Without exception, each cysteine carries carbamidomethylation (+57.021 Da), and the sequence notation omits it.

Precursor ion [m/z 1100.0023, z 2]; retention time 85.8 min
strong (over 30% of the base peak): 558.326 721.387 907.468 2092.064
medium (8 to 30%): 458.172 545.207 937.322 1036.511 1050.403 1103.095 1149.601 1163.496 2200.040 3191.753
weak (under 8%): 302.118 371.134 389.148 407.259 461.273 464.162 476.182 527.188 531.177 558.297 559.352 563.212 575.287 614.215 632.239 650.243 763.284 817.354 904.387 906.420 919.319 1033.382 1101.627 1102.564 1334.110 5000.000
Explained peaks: 558.326 -> y5, 721.387 -> y6, 907.468 -> y7, 1036.511 -> y8, 1050.403 -> b10, 937.322 -> b9, 1149.601 -> y9, 1163.496 -> b11, 919.319 -> b9-H2O, 1033.382 -> b10-NH3, 461.273 -> y4
Suggested sequence: M[Oxidation]QSAGSEDDLLEWYPSQVK
Certainty: good
Close rivals: nothing close
Modifications: oxidation on M1
Elemental formula: C95H143N23O35S
Precursor error: +2.9 ppm
Matched intensity: 59%
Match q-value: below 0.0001
Measured neutral mass: 2197.990 Da
Residues the ladder does not order: M1-D9, S16-K19

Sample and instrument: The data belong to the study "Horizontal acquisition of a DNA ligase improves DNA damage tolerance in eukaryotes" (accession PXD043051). Taxon: Adineta vaga. Peptides were produced with trypsin as the protease. Source instrument: timsTOF Pro.